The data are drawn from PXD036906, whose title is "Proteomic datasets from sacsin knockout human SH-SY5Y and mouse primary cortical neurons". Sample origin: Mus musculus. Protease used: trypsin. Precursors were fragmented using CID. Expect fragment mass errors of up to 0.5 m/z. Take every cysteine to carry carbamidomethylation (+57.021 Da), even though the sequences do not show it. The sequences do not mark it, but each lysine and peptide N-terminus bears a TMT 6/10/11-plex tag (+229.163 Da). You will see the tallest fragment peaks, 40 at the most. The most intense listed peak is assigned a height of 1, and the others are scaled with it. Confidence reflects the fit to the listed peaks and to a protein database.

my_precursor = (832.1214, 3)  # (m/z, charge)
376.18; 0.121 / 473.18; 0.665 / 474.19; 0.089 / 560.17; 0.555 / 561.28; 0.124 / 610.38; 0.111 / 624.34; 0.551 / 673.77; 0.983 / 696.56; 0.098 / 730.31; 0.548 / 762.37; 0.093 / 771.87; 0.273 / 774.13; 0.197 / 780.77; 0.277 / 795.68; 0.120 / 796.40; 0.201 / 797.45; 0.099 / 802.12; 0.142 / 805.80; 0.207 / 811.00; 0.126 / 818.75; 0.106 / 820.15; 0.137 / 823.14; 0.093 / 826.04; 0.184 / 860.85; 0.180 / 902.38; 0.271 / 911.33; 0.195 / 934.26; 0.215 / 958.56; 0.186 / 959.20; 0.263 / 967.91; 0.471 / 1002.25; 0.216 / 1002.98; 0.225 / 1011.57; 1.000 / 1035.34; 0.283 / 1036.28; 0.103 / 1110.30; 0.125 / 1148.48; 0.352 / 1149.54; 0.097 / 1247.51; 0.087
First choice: QNPQNIGEHVLTCTLSPK
Confidence: near certain
Modifications: only the fixed ones
Molecular formula: C102[13C]8H182N28[15N]2O33S
Precursor mass error: +0.3 ppm
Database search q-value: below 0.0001
Residues the ladder does not order: Q1-E8, H9-V10
Peak annotations:
376.18: y1
473.18: y2
560.17: y3
774.13: y5
934.26: y6
1035.34: y7
1148.48: y8
1110.30: b8
673.77: b10++
730.31: b11++
780.77: b12++
860.85: b13++
911.33: b14++
967.91: b15++
1011.57: b16++
771.87: b12-H2O++
902.38: b14-H2O++
624.34: y9++ or b9++
1247.51: b9 or y9
826.04: prec-H2O+++
474.19: y2 13C
561.28: y3 13C
1036.28: y7 13C
1149.54: y8 13C